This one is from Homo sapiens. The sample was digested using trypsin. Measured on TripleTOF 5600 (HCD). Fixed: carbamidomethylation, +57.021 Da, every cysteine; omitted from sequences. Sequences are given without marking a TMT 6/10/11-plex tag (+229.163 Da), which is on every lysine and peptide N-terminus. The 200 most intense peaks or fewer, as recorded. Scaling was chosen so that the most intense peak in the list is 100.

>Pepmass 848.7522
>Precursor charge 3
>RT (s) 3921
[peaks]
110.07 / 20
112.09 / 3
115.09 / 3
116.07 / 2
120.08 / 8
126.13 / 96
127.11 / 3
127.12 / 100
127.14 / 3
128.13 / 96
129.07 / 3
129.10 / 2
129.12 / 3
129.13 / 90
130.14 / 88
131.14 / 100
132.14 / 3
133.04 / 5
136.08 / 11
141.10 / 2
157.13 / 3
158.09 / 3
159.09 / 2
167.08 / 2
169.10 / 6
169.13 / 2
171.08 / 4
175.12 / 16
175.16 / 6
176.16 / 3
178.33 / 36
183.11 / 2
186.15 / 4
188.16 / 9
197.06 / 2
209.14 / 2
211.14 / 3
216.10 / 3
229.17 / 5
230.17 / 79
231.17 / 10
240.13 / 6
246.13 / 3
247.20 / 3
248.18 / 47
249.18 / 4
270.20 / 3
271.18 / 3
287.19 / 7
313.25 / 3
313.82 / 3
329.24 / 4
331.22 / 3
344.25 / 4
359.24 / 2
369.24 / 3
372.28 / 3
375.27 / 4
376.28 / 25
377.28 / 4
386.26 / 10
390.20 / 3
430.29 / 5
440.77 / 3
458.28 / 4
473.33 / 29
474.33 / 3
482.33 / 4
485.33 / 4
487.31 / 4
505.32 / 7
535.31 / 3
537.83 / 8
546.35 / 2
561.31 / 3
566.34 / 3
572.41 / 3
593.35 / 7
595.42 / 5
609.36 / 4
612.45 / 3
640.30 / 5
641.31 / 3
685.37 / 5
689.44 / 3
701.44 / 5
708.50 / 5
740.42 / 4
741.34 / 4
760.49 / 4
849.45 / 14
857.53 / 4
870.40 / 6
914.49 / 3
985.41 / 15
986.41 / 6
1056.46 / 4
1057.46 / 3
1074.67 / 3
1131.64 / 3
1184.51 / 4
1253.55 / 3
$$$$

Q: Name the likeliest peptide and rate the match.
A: {"CSYTEDAQCIDGTIEVPK": 0.99}

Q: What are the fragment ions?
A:
126.13: reporter ion
127.12: reporter ion
128.13: reporter ion
129.13: reporter ion
130.14: reporter ion
131.14: reporter ion
132.14: reporter ion iso1
133.04: imm. C(cam)
136.08: imm. Y
230.17: cleaved tag
231.17: cleaved tag iso1
376.28: y1
377.28: y1 iso1
390.20: b1
473.33: y2
474.33: y2 iso1
535.31: y8-H2O²⁺
572.41: y3
640.30: b3
701.44: y4
741.34: b4
870.40: b5
985.41: b6
986.41: b6 iso1
1056.46: b7
1057.46: b7 iso1
1184.51: b8